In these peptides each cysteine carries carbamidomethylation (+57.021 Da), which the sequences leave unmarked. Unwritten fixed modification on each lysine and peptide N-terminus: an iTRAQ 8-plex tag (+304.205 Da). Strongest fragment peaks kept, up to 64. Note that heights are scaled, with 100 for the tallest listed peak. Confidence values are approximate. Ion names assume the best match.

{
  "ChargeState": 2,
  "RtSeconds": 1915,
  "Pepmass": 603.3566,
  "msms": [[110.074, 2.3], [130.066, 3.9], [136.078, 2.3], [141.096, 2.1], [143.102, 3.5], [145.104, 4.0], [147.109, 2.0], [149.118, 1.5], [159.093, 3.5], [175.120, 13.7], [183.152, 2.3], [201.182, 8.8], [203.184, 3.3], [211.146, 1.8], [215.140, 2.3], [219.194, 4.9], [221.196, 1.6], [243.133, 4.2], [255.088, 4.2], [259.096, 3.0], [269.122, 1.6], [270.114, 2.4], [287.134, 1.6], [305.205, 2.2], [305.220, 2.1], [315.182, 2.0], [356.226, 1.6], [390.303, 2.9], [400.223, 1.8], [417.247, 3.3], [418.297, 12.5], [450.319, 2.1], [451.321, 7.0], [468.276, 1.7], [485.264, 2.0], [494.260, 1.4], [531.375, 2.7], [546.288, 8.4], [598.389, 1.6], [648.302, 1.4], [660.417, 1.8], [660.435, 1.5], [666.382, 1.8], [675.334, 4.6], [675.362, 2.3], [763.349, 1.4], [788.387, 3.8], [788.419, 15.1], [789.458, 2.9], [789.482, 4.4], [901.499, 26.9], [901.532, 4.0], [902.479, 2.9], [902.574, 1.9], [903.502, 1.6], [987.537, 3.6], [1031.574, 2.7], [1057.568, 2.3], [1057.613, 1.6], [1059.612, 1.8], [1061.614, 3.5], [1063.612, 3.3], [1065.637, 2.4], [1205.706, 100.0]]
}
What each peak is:
1205.706: p
788.419: y6
175.120: y1
418.297: b1
546.288: y4
675.334: y5
417.247: y3
789.458: b4
390.303: a1
1031.574: b6
531.375: b2
485.264: int LEEL
400.223: y3-NH3
660.417: b3
287.134: y2-NH3
Assignment: LLEELER
Probability: 60%
Other contenders: none close
Measured neutral mass: 1204.699 Da

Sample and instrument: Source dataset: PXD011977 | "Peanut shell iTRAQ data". The sample analysed here came from Arachis hypogaea. The sample: run type: fraction series; material: shell; extract: high-pH reversed-phase peptide fraction; itraq channels: mixed treatment conditions. The peptides result from digestion with trypsin. The experiment used TripleTOF 5600 as its mass spectrometer.